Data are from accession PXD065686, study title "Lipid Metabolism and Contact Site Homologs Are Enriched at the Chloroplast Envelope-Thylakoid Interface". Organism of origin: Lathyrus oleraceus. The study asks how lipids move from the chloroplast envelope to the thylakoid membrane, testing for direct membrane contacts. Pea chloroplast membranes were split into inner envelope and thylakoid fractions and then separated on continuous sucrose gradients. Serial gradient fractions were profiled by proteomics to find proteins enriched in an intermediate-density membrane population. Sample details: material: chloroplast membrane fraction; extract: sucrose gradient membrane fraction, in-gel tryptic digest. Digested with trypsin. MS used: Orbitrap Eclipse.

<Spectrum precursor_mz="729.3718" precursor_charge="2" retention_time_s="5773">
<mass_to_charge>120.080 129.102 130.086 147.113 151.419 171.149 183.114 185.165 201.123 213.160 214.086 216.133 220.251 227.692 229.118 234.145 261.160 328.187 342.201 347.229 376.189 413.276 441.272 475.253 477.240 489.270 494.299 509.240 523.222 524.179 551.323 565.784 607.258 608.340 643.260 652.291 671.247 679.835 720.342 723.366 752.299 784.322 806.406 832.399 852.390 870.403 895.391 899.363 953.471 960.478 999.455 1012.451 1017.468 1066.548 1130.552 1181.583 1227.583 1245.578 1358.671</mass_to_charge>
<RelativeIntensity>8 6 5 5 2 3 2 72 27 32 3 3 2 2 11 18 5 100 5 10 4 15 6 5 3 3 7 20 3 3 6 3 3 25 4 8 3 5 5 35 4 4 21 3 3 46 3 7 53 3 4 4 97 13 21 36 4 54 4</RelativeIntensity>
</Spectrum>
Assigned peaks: 147.113 [y1 +K] | 234.145 [y2 +S] | 347.229 [y3 +L] | 494.299 [y4 +F] | 551.323 [y5 +G] | 608.340 [y6 +G] | 723.366 [y7 +D] | 870.403 [y8 +M[Oxidation]] | 1017.468 [y9 +F] | 509.240 [y9++] | 1130.552 [y10 +I] | 565.784 [y10++] | 1245.578 [y11 +D] | 1358.671 [y12 +L] | 679.835 [y12++] | 213.160 [b2 +VL] | 328.187 [b3 +D] | 441.272 [b4 +I] | 129.102 [y1-H2O] | 130.086 [y1-NH3] | 216.133 [y2-H2O] | 806.406 [y8-CH4SO] | 852.390 [y8-H2O] | 953.471 [y9-CH4SO] | 999.455 [y9-H2O] | 477.240 [y9-CH4SO++] | 1181.583 [y11-CH4SO] | 1227.583 [y11-H2O] | 832.399 [b7-H2O] | 185.165 [a2] | 413.276 [a4] | 183.114 [internal LS-H2O] | 201.123 [internal LS] | 229.118 [internal LD] | 261.160 [internal IF] | 342.201 [internal LDI] | 376.189 [internal DIF] | 489.270 [internal LDIF] | 523.222 [internal DIFM[Oxidation]] | 120.080 [imm F]
Putative peptide: VLDIFM[Oxidation]DGGFLSK (prob. 99%)
Modifications: oxidation on M6 | Chemical formula: C67H104N14O20S | Calculated monoisotopic mass: 1456.7272 Da | Mass error: +1.3 ppm | Share of listed intensity explained: 91% | Backbone bonds with an ion: 12 of 12 | Neutral mass: 1456.729 Da